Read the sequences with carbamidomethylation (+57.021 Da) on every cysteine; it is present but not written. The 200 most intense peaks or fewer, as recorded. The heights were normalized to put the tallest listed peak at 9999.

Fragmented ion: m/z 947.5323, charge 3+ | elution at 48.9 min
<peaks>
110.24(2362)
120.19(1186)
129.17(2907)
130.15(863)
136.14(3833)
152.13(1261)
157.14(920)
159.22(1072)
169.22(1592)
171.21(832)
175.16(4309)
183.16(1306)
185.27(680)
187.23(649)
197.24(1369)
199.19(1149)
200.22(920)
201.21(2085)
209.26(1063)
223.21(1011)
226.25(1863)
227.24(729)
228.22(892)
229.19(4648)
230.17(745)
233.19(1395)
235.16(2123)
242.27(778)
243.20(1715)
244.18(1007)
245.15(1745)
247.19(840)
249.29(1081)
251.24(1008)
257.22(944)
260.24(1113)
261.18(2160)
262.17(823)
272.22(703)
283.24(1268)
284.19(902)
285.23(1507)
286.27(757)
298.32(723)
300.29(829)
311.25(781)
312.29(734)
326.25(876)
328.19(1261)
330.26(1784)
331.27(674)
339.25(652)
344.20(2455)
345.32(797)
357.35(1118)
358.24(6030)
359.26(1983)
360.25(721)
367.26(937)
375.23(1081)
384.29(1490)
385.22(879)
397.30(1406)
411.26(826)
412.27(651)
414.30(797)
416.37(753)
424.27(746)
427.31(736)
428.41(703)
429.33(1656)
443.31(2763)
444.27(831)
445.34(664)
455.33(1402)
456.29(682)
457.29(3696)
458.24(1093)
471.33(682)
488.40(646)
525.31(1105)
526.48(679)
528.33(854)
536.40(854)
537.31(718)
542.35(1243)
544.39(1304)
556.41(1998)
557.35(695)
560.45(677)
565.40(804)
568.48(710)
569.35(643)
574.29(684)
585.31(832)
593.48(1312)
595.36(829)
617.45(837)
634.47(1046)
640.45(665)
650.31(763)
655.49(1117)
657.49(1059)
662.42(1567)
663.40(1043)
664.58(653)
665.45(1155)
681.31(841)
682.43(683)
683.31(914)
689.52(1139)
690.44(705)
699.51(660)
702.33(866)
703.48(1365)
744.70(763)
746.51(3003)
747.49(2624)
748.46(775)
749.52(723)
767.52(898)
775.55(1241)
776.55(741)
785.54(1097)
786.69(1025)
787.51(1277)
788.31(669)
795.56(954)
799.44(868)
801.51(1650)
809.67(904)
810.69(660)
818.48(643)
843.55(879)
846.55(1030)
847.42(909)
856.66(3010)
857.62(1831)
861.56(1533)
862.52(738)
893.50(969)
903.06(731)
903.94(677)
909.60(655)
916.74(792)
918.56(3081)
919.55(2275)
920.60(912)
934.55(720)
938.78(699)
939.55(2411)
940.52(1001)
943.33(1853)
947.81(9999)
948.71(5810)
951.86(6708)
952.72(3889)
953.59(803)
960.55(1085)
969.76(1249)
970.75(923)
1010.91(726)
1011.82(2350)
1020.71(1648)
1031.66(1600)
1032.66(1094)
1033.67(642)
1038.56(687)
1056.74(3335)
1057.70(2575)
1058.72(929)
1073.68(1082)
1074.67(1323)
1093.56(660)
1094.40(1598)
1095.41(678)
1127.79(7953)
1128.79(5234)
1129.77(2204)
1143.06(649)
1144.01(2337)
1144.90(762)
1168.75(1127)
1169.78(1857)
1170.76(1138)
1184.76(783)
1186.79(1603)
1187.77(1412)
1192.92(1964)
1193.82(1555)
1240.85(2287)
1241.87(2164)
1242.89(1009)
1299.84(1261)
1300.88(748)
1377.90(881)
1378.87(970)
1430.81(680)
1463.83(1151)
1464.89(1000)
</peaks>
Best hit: IDEVVVFHPLGEQHIASIAQIQLKR [99%]
Formula: C129H210N36O36
Matched intensity: 31%
Bonds covered: 19 of 24
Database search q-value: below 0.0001
Protein: Chaperone protein ClpB (clpB, P63285)
Location: 757-781
Precursor neutral mass: 2839.575 Da
Residues whose order the peaks leave open: I1-D2, F7-H8, G11-Q13, L23-K24
Assigned peaks:
175.16	y1
416.37	y3
544.39	y4
657.49	y5
785.54	y6
856.66	y7
969.76	y8
1056.74	y9
1127.79	y10
1240.85	y11
1377.90	y12
689.52	y12^2
846.55	y15^2
903.06	y16^2
951.86	y17^2
1192.92	y21^2
229.19	b2
358.24	b3
457.29	b4
556.41	b5
655.49	b6
939.55	b8
1463.83	b13
157.14	y1-H2O
285.23	y2-H2O
767.52	y6-H2O
201.21	a2
330.26	a3
110.24	immonium H
120.19	immonium F
359.26	b3 M+1
458.24	b4 M+1
557.35	b5 M+1
940.52	b8 M+1
970.75	y8 M+1
1057.70	y9 M+1
1128.79	y10 M+1
1241.87	y11 M+1
1464.89	b13 M+1

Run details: This sample is of Escherichia coli origin. Overnight Mueller-Hinton II broth cultures pelleted; lysis in deoxycholate buffer with heat and sonication, reduction, alkylation, acetone precipitation, trypsin digestion; nano-LC C18 90-min gradient, Orbitrap Fusion Lumos DDA, HCD with ion trap MS/MS. Cleavage enzyme: trypsin. Mass spectrometer Orbitrap Fusion Lumos, fragmentation HCD. Fragment masses are of low resolution, good to about 0.5 m/z.